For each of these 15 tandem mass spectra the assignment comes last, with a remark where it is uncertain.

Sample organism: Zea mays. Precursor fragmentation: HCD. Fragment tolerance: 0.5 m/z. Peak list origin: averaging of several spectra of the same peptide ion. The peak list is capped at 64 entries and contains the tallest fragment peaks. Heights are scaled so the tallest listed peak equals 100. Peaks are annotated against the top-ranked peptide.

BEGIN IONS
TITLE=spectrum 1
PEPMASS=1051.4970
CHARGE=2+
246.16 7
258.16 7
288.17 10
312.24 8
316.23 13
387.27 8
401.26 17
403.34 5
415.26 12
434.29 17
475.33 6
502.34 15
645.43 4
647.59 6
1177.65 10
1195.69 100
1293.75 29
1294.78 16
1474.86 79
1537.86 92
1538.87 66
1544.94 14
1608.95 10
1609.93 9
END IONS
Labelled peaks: 1537.86 = y14, 1538.87 = y14 isotope, 1293.75 = y12, 1294.78 = y12 isotope, 502.34 = y5, 1608.95 = y15, 1177.65 = y11-17, 1609.93 = y15 isotope, 258.16 = b3-18, 647.59 = y12^2, 645.43 = b7-17
Match: MGSFAAPM[Oxidation]VPMTYISGVGNR
Confidence: 55%
Not ruled out: none of these (45%)

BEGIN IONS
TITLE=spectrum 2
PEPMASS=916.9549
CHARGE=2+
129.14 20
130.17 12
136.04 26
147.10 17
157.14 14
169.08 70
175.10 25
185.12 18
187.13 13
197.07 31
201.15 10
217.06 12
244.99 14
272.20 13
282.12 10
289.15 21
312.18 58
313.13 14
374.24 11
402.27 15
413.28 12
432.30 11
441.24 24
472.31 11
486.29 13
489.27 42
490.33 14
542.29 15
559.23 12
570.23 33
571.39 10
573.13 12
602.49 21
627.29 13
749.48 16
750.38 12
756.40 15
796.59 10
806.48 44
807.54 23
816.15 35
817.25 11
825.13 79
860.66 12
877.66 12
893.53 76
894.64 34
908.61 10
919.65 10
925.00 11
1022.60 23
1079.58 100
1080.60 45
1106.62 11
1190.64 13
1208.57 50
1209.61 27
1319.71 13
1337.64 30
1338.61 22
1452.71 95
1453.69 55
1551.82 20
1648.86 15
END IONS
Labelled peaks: 1079.58 = y10, 1452.71 = y13, 825.13 = y15^2, 893.53 = y8, 1453.69 = y13 isotope, 1208.57 = y11, 1080.60 = y10 isotope, 806.48 = y7, 489.27 = y4, 816.15 = y15-18^2, 894.64 = y8 isotope, 1337.64 = y12, 1209.61 = y11 isotope, 175.10 = y1, 1022.60 = y9, 807.54 = y7 isotope, 1338.61 = y12 isotope, 602.49 = y5, 289.15 = y2, 1551.82 = y14, 185.12 = b2, 749.48 = y6, 402.27 = y3, 1648.86 = y15, 490.33 = y4 isotope, 157.14 = a2 or y1-18, 1319.71 = y12-18, 272.20 = y2-17, 1190.64 = y11-18, 860.66 = y16^2, 472.31 = y4-17, 282.12 = b3
Match: LAPVDEEGESGFLSINR
Confidence: 99%
Not ruled out: nothing close

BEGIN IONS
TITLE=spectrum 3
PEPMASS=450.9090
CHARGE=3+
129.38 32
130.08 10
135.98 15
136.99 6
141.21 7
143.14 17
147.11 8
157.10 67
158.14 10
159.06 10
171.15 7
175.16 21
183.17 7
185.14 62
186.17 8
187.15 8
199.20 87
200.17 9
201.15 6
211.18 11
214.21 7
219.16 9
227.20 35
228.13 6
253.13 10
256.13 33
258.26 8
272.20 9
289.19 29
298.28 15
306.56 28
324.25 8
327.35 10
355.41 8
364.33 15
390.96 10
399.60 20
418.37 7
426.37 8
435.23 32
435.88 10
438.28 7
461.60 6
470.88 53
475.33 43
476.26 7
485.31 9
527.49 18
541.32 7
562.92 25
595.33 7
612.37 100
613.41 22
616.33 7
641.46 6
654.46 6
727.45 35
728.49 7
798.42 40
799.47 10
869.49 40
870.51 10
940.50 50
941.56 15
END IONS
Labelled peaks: 612.37 = y5, 199.20 = a2, 157.10 = y1-18, 470.88 = y9^2, 940.50 = y9, 475.33 = y4, 798.42 = y7, 869.49 = y8, 227.20 = b2, 727.45 = y6, 435.23 = y8^2, 289.19 = y2, 562.92 = y11^2, 613.41 = y5 isotope, 175.16 = y1, 399.60 = y7^2, 527.49 = y10^2, 298.28 = b3, 364.33 = y6^2, 941.56 = y9 isotope, 799.47 = y7 isotope, 390.96 = y7-18^2, 870.51 = y8 isotope, 272.20 = y2-17, 355.41 = y6-18^2, 426.37 = y8-18^2, 595.33 = y5-17, 728.49 = y6 isotope, 476.26 = y4 isotope, 418.37 = y3
Match: LLALAAADHGENR
Confidence: 99%
Not ruled out: nothing close

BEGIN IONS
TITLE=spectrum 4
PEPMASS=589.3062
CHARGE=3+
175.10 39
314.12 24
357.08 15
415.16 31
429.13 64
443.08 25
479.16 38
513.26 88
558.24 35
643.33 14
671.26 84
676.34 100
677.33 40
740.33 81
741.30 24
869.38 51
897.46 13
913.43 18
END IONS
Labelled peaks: 671.26 = b6, 740.33 = y6, 429.13 = b4, 869.38 = y7, 175.10 = y1, 741.30 = y6 isotope, 643.33 = a6, 897.46 = b8
Match: LDEAIEILEYVVGM[Oxidation]R
Confidence: 90%
Not ruled out: nothing close

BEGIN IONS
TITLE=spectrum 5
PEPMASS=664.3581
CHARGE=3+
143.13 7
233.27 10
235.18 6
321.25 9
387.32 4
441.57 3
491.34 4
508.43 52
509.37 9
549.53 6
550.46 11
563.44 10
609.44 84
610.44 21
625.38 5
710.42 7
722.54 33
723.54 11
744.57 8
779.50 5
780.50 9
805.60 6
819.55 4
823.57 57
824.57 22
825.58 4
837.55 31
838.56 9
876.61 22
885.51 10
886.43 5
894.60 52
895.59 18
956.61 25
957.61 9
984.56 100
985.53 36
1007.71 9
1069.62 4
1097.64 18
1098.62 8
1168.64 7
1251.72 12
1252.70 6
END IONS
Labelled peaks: 984.56 = b9, 609.44 = y5, 823.57 = y7, 508.43 = y4, 894.60 = y8, 985.53 = b9 isotope, 722.54 = y6, 837.55 = b8, 956.61 = a9, 824.57 = y7 isotope, 876.61 = y8-18, 610.44 = y5 isotope, 895.59 = y8 isotope, 1097.64 = b10, 1251.72 = b12-18, 550.46 = b5, 723.54 = y6 isotope, 780.50 = b7, 509.37 = y4 isotope, 838.56 = b8 isotope, 1007.71 = y9, 321.25 = y2-17, 1098.62 = b10 isotope, 1168.64 = b11, 805.60 = y7-18, 1252.70 = b12-18 isotope, 549.53 = b10^2, 491.34 = y4-17, 819.55 = b8-18
Match: LVTHVDDGFIATLTGLYR
Confidence: 99%
Not ruled out: nothing close

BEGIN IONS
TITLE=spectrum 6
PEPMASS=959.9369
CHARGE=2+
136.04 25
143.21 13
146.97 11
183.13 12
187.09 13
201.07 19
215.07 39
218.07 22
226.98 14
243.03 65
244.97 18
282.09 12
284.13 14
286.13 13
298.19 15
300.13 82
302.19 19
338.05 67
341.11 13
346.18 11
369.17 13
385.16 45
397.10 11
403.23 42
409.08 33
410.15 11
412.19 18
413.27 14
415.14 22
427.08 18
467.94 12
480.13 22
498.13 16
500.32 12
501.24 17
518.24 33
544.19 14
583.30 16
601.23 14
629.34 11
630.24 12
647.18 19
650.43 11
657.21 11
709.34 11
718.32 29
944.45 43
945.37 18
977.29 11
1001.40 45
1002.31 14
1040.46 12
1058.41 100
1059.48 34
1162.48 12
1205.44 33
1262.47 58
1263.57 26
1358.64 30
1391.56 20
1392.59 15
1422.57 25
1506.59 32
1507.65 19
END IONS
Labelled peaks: 1058.41 = y11, 300.13 = b3, 243.03 = b2, 1262.47 = y13, 385.16 = y4-18 or a4, 1001.40 = y10, 944.45 = y9, 403.23 = y4, 215.07 = a2, 1059.48 = y11 isotope, 1205.44 = y12, 518.24 = y5, 1506.59 = y15, 718.32 = y7, 1263.57 = y13 isotope, 218.07 = y2, 1391.56 = y14, 1507.65 = y15 isotope, 201.07 = y2-17, 647.18 = y6, 945.37 = y9 isotope, 501.24 = y5-17 or y10^2, 1392.59 = y14 isotope, 1002.31 = y10 isotope, 500.32 = a5 or y5-18, 1040.46 = y11-18, 630.24 = y6-17, 282.09 = b3-18, 346.18 = y3, 146.97 = y1, 657.21 = b6, 629.34 = a6 or y6-18
Match: LEGIDEGFGGPEAEN[Deamidated]GQAK
Confidence: 99%
Not ruled out: nothing close

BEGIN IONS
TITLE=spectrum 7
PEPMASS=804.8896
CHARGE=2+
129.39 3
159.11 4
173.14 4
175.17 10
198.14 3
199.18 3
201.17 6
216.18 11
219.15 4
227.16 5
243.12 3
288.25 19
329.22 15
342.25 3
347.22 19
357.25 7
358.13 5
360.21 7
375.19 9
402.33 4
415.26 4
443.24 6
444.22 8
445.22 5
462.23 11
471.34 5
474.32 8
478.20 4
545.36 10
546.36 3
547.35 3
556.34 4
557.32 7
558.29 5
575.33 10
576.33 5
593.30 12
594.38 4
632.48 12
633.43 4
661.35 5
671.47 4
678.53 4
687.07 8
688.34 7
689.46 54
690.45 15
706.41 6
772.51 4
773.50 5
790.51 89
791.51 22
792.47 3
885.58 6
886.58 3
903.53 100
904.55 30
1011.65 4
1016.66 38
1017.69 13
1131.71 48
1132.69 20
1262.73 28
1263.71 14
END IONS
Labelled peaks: 903.53 = y9, 790.51 = y8, 689.46 = y7, 1131.71 = y11, 1016.66 = y10, 904.55 = y9 isotope, 1262.73 = y12, 791.51 = y8 isotope, 1132.69 = y11 isotope, 288.25 = y2, 347.22 = b3, 329.22 = b3-18, 690.45 = y7 isotope, 1263.71 = y12 isotope, 1017.69 = y10 isotope, 632.48 = y6, 593.30 = b5, 175.17 = y1, 545.36 = y5, 575.33 = b5-18, 474.32 = y4, 688.34 = b6-18, 201.17 = b2-18, 885.58 = y9-18, 706.41 = b6, 773.50 = y8-17, 478.20 = b4, 772.51 = y8-18, 671.47 = y7-18, 219.15 = b2, 633.43 = y6 isotope, 594.38 = b5 isotope, 546.36 = y5 isotope
Match: MSQMDILTGSAGEIR
Confidence: 99%
Not ruled out: nothing close

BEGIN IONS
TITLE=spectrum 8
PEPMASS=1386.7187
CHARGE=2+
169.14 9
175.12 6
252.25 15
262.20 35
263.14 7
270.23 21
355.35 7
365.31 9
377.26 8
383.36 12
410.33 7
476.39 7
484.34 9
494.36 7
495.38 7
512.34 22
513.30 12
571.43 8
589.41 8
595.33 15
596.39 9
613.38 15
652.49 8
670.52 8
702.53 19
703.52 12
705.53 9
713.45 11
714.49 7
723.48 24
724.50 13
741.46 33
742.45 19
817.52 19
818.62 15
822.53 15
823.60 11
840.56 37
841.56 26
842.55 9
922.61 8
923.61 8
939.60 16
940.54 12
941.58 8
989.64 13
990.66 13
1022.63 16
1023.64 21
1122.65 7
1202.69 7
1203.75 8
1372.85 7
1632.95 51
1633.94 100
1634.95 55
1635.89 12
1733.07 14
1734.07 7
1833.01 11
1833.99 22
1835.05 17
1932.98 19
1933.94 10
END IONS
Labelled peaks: 1633.94 = y15, 1634.95 = y15 isotope, 840.56 = b9, 262.20 = y2, 741.46 = b8, 841.56 = b9 isotope, 723.48 = b8-18, 512.34 = b5, 1833.99 = y17, 1023.64 = b11-17, 270.23 = b3, 817.52 = y7, 742.45 = b8 isotope, 702.53 = y6, 1932.98 = y18, 1835.05 = y17 isotope, 939.60 = b10, 1022.63 = b11-18, 613.38 = b6, 822.53 = b9-18, 252.25 = b3-18, 595.33 = b6-18, 1733.07 = y16, 989.64 = y9, 724.50 = b8-18 isotope, 383.36 = b4, 940.54 = b10 isotope, 713.45 = a8, 1933.94 = y18 isotope, 169.14 = b2, 365.31 = b4-18, 484.34 = a5, 589.41 = y5, 670.52 = b7, 571.43 = y5-18, 652.49 = b7-18, 922.61 = b10-17, 377.26 = y3, 1203.75 = y11, 355.35 = a4, 476.39 = y4, 1734.07 = y16 isotope, 495.38 = b5-17, 494.36 = b5-18, 175.12 = y1
Match: PATLETGAVVTVPSFVN[Deamidated]VGDDILVDSR
Confidence: 98%
Not ruled out: nothing close

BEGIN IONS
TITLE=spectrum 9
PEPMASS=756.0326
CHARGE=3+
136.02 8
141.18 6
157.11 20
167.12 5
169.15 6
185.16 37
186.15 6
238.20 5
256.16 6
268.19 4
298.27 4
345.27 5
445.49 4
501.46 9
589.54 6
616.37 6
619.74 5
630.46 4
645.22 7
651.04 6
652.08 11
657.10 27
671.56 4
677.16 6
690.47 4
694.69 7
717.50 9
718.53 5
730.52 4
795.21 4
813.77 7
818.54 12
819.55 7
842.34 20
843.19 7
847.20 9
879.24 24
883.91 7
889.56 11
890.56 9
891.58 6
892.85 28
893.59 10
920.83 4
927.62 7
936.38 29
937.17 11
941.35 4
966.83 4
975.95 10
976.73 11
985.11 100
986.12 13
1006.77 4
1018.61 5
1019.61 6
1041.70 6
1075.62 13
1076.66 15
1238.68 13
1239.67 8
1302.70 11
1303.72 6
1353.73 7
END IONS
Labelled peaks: 985.11 = y19^2, 185.16 = b2, 936.38 = y18^2, 892.85 = y17^2, 657.10 = y19^3, 157.11 = a2, 842.34 = y16^2, 1075.62 = y10, 1238.68 = y11, 818.54 = y7, 889.56 = y8, 975.95 = y19-18^2, 501.46 = y4, 717.50 = y6, 1239.67 = y11 isotope, 136.02 = imm Y, 819.55 = y7 isotope, 927.62 = y18-18^2, 1353.73 = y12, 1041.70 = y20^2, 167.12 = b2-18, 718.53 = y6 isotope, 345.27 = y3, 1018.61 = y9, 445.49 = y8^2, 298.27 = b3, 630.46 = y5
Match: LALPSTGGTDN[Deamidated]YGEATSERPTK
Confidence: 99%
Not ruled out: nothing close

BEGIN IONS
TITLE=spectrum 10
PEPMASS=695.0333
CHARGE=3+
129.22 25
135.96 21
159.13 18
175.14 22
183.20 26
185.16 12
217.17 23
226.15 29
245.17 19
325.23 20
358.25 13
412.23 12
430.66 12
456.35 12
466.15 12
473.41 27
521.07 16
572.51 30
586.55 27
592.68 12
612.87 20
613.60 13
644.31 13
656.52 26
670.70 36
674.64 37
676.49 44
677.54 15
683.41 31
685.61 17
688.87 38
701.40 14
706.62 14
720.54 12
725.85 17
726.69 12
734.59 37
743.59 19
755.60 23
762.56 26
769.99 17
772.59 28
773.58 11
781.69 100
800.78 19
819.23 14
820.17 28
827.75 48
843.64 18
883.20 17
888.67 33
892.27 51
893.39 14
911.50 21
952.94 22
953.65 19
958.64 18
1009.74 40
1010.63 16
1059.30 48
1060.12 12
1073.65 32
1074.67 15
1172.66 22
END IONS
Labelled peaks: 1073.65 = y10, 572.51 = y5, 772.59 = y7, 473.41 = y4, 656.52 = b13^2, 129.22 = y1-18, 755.60 = y7-17, 1172.66 = y11, 911.50 = b9, 800.78 = y15^2, 958.64 = y9, 843.64 = y8, 685.61 = y6, 1074.67 = y10 isotope, 701.40 = b7, 644.31 = b6, 185.16 = a2, 720.54 = y14^2, 773.58 = y7 isotope
Match: PDGTLC[Carbamidomethyl]GPLVDDASLVGLRK
Confidence: 99%
Not ruled out: nothing close

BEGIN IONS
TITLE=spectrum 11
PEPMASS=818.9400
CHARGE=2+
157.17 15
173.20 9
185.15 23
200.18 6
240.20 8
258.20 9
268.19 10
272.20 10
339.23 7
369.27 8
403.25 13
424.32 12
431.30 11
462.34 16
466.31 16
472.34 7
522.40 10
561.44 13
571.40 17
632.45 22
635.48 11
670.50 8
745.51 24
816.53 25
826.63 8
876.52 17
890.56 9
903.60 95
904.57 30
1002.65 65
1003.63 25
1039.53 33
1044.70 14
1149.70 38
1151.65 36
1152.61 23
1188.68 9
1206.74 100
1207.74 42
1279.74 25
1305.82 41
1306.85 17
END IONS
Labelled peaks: 1206.74 = y12, 903.60 = y9, 1002.65 = y10, 1207.74 = y12 isotope, 1305.82 = y13, 1149.70 = y11, 904.57 = y9 isotope, 1003.63 = y10 isotope, 816.53 = y8, 745.51 = y7, 185.15 = b2, 632.45 = y6, 1306.85 = y13 isotope, 462.34 = y4, 157.17 = a2 or y1-18, 561.44 = y5, 403.25 = a4, 431.30 = b4, 635.48 = b6, 1188.68 = y12-18
Match: LAM[Oxidation]VGFVSALAVEASR
Confidence: 99%
Not ruled out: nothing close

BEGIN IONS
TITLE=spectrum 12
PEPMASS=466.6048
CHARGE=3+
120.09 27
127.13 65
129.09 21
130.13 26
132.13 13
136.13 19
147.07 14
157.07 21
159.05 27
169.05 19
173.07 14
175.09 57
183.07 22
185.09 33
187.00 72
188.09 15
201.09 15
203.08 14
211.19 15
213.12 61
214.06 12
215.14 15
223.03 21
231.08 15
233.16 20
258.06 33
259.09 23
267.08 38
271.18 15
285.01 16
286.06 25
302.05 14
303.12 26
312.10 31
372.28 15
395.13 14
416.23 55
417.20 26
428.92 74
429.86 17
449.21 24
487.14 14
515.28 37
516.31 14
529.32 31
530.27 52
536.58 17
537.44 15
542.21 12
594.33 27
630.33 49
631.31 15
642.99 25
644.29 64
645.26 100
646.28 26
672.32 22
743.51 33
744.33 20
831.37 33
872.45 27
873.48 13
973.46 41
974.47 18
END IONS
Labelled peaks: 428.92 = y11^3, 175.09 = y1, 416.23 = y3, 630.33 = y5, 973.46 = y8, 515.28 = y4, 743.51 = y6, 872.45 = y7, 594.33 = y10^2, 303.12 = y2, 642.99 = y11^2, 183.07 = a2, 157.07 = y1-18, 744.33 = y6 isotope, 974.47 = y8 isotope, 372.28 = y6^2, 631.31 = y5 isotope, 211.19 = b2, 487.14 = y8^2, 516.31 = y4 isotope, 873.48 = y7 isotope
Match: LPDVTELDVLKR
Confidence: 99%
Not ruled out: nothing close

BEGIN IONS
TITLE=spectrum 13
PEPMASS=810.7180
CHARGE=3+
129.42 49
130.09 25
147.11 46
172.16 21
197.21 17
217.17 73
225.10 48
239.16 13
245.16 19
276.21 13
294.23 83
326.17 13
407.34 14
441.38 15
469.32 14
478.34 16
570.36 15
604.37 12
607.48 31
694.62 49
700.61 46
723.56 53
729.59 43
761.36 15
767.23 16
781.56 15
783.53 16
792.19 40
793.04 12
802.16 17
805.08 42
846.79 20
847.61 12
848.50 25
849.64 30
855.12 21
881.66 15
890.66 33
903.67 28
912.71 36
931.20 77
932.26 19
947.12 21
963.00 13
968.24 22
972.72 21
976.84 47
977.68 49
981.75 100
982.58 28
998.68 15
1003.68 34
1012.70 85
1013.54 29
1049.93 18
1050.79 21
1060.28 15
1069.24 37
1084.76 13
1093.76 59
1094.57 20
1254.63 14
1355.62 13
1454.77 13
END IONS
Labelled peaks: 981.75 = y17^2, 1012.70 = b18^2, 294.23 = y2, 931.20 = y16^2, 217.17 = a2, 1093.76 = y19^2, 976.84 = b17^2, 700.61 = y18^3, 147.11 = y1, 729.59 = y19^3, 805.08 = precursor-18^3, 792.19 = y14^2, 1069.24 = b19^2, 912.71 = b16^2, 1003.68 = b18-18^2, 607.48 = y5, 849.64 = y15^2, 903.67 = b16-18^2, 848.50 = b7, 130.09 = y1-17, 968.24 = b17-18^2, 855.12 = b15^2, 972.72 = y17-18^2, 245.16 = b2, 1049.93 = y18^2, 767.23 = y20^3, 478.34 = y4, 781.56 = b14^2, 1060.28 = b19-18^2, 570.36 = b5, 441.38 = a4, 407.34 = y3, 1254.63 = y11, 469.32 = b4, 1084.76 = y19-18^2, 276.21 = y2-18, 1454.77 = y13
Match: MLSHTYDQSLGGRDFDEALFK
Confidence: 99%
Not ruled out: nothing close

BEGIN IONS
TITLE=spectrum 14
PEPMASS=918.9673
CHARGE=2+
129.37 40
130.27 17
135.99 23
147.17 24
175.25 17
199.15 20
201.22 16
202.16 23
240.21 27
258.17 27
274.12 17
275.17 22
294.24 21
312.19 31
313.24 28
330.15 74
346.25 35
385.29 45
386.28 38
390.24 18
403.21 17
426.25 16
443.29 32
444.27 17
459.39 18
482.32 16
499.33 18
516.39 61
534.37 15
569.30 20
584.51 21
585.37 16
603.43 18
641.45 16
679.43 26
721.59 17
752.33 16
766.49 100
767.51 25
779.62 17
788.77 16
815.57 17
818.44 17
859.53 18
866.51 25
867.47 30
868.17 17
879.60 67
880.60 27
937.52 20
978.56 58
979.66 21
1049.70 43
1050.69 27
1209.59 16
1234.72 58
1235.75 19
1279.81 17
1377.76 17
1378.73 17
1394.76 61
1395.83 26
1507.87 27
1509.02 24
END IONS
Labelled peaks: 766.49 = y6, 330.15 = b3, 879.60 = y7, 1394.76 = y12, 516.39 = y4, 978.56 = y8, 1234.72 = y11, 385.29 = y3-18, 1049.70 = y9, 443.29 = b4, 312.19 = b3-18, 1050.69 = y9 isotope, 258.17 = y2-17, 880.60 = y7 isotope, 1507.87 = y13, 679.43 = y5, 1395.83 = y12 isotope, 767.51 = y6 isotope, 147.17 = y1, 1509.02 = y13 isotope, 202.16 = b2, 275.17 = y2, 979.66 = y8 isotope, 1235.75 = y11 isotope, 859.53 = b8, 603.43 = b5, 499.33 = y4-17, 403.21 = y3, 1378.73 = y12-17 isotope, 818.44 = y14^2, 1377.76 = y12-17, 426.25 = b4-17
Match: NSQLC[Carbamidomethyl]GQAVISYLQQK
Confidence: 99%
Not ruled out: nothing close

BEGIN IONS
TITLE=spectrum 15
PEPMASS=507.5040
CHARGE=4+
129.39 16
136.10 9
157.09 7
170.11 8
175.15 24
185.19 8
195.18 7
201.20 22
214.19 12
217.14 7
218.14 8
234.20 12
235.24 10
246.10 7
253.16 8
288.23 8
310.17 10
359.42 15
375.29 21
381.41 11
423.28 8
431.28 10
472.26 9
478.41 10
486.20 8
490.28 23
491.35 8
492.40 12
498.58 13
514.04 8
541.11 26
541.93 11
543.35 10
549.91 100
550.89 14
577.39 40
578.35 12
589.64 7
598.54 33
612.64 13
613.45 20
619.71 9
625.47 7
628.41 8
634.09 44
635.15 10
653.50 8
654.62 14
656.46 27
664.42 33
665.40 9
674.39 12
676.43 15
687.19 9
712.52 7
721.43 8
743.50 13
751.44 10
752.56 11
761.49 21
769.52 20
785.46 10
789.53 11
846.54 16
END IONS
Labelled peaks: 549.91 = b9^2, 634.09 = b11^2, 577.39 = y5 or b4, 598.54 = b10^2, 664.42 = y6, 175.15 = y1, 490.28 = y4, 375.29 = y3, 761.49 = y7, 769.52 = b14^2, 846.54 = b7, 676.43 = b5 or y13^2, 743.50 = y7-18, 492.40 = b8^2, 381.41 = y7^2, 789.53 = b6, 431.28 = b3-17, 665.40 = y6 isotope, 136.10 = imm Y, 491.35 = y4 isotope
Match: QRYEVLGHDPAPSSDTVR
Confidence: 99%
Not ruled out: nothing close